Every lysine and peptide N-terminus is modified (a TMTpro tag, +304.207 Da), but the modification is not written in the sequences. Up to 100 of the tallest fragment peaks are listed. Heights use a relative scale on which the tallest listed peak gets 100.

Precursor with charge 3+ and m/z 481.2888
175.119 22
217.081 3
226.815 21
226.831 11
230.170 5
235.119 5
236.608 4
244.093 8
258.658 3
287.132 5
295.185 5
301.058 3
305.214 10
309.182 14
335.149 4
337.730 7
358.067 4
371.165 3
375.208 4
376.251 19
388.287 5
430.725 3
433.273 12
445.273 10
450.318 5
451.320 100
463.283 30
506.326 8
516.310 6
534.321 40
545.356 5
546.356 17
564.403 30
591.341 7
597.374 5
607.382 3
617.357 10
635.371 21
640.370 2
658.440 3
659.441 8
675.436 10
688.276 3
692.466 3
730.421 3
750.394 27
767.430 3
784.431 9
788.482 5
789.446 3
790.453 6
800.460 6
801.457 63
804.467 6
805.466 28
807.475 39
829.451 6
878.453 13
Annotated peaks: y1+ +K 451.320, y2+ +L 564.403, y3+ +Q 692.466, b1+ +A 376.251, b2+ +S 463.283, b3+ +A 534.321, b4+ +T 635.371, b5+ +D 750.394, b6+ +Q 878.453, y3-NH3+ 675.436, b2-H2O+ 445.273, b3-H2O+ 516.310, b4-H2O+ 617.357, a3+ 506.326, internal TD 217.081, internal DQ 244.093, whole tag 305.214
Peptide matches:
1. ASATDQLK 0.99
Modifications: only the fixed ones
Elemental formula: C50[13C]14H110N12[15N]4O20
Monoisotopic mass: 1440.8433 Da
Precursor error: +0.9 ppm
Share of listed intensity explained: 48%
Bond coverage: 7 of 7
Observed mass: 1440.845 Da

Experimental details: Digestion enzyme: trypsin. Spectrometer: Orbitrap Fusion Lumos.